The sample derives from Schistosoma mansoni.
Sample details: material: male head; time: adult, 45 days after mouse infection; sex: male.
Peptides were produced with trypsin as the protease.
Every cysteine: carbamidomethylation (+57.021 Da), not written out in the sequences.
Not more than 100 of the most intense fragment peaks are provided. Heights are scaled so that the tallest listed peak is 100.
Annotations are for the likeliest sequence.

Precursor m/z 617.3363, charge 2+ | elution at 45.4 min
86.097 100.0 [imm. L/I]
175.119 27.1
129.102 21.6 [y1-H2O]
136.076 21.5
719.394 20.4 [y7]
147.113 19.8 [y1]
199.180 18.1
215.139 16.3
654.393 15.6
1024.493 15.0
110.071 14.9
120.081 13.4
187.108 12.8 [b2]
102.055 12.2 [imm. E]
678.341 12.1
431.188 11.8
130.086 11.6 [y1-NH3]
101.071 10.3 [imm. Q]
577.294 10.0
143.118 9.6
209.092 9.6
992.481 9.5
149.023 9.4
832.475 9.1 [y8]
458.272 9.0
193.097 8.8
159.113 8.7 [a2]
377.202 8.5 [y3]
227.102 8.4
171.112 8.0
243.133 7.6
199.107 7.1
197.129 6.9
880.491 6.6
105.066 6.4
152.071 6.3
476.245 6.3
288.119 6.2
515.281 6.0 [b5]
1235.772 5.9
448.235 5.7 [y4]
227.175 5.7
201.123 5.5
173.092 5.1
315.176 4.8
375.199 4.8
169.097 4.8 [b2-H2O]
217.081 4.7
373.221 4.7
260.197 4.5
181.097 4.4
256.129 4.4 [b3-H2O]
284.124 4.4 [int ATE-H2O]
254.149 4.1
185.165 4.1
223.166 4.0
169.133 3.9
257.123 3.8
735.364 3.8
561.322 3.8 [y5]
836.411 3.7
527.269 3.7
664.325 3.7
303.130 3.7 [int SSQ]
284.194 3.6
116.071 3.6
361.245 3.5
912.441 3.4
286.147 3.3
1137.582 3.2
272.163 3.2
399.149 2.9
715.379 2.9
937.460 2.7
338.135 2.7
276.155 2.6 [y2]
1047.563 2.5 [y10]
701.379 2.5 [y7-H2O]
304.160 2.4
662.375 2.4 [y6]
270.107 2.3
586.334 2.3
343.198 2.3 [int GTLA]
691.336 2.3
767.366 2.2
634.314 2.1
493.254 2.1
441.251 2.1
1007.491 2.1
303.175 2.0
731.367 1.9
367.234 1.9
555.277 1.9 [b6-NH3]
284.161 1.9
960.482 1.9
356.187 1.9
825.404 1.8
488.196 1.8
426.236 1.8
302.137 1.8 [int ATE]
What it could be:
1. VSSQIGTLATEK, 0.99
Modified residues: none; Calculated monoisotopic mass: 1232.6612 Da; Precursor error: -2.6 ppm; Share of listed intensity explained: 38%; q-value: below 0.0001
Another precursor seems to contribute: IIEATDAISTTAHSHQR (3+, m/z 617.65): y1 = 175.119; b2 = 227.175; y2 = 303.175; y4 = 527.269; y5 = 664.325; y6 = 735.364; y7 = 836.411; y8 = 937.460; y9 = 1024.493; y10 = 1137.582